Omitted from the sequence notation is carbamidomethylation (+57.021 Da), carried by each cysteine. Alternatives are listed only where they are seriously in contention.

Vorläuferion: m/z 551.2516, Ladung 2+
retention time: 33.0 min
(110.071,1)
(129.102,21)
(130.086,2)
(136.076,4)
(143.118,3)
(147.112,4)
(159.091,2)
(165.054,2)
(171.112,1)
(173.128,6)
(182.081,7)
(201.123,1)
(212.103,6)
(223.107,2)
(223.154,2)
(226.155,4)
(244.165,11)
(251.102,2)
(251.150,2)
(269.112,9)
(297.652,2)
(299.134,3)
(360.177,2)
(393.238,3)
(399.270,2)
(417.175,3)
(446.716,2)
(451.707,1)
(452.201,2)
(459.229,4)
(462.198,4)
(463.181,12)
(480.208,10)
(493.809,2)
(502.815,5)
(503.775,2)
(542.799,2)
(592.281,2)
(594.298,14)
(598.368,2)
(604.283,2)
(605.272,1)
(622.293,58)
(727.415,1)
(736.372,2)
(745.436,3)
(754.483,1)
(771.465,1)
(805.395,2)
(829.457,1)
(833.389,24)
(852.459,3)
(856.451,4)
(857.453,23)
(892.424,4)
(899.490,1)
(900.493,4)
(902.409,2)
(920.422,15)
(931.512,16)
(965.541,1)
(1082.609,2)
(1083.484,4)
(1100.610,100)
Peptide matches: {"SRQSYPNSY": "99%"}
Modifications: none | Chemical formula: C47H68N14O17 | Error: -0.0 ppm | Explained intensity: 41% | Backbone bonds with an ion: 5 of 8 | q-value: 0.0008 | Organism: Homo sapiens | Observed mass: 1100.489 Da | Order taken from the database: S1-S4
Labelled peaks:
(110.071,1) <?>
(129.102,21) <?>
(130.086,2) <?>
(136.076,4) <imm(Y)>
(143.118,3) <?>
(147.112,4) <?>
(159.091,2) <?>
(165.054,2) <?>
(171.112,1) <?>
(173.128,6) <?>
(182.081,7) <y1>
(201.123,1) <?>
(212.103,6) <?>
(223.107,2) <?>
(223.154,2) <?>
(226.155,4) <?>
(244.165,11) <?>
(251.102,2) <y2-18>
(251.150,2) <?>
(269.112,9) <y2>
(297.652,2) <?>
(299.134,3) <internal-PNS>
(360.177,2) <b6(2+)>
(393.238,3) <?>
(399.270,2) <?>
(417.175,3) <?>
(446.716,2) <?>
(451.707,1) <b8-18(2+)>
(452.201,2) <b8-17(2+)>
(459.229,4) <b4>
(462.198,4) <y4-18>
(463.181,12) <y4-17>
(480.208,10) <y4>
(493.809,2) <?>
(502.815,5) <?>
(503.775,2) <?>
(542.799,2) <?>
(592.281,2) <?>
(594.298,14) <a5>
(598.368,2) <?>
(604.283,2) <b5-18>
(605.272,1) <b5-17>
(622.293,58) <b5>
(727.415,1) <?>
(736.372,2) <?>
(745.436,3) <?>
(754.483,1) <?>
(771.465,1) <?>
(805.395,2) <a7>
(829.457,1) <?>
(833.389,24) <b7>
(852.459,3) <?>
(856.451,4) <?>
(857.453,23) <?>
(892.424,4) <a8>
(899.490,1) <?>
(900.493,4) <?>
(902.409,2) <b8-18>
(920.422,15) <b8>
(931.512,16) <?>
(965.541,1) <?>
(1082.609,2) <?>
(1083.484,4) <?>
(1100.610,100) <?>

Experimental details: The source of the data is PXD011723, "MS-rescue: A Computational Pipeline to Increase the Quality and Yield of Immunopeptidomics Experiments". The biological source of the sample is Homo sapiens. Detergent lysis, W6/32 anti-HLA class I immunoprecipitation, acid elution, reversed-phase prefractionation pooled into two fractions (odd/even), nano-UPLC-MS/MS on Orbitrap Fusion Lumos, unspecific cleavage, label-free. These peptides were analyzed without prior protease digestion. The mass spectrometer used for acquisition was Orbitrap Fusion Lumos.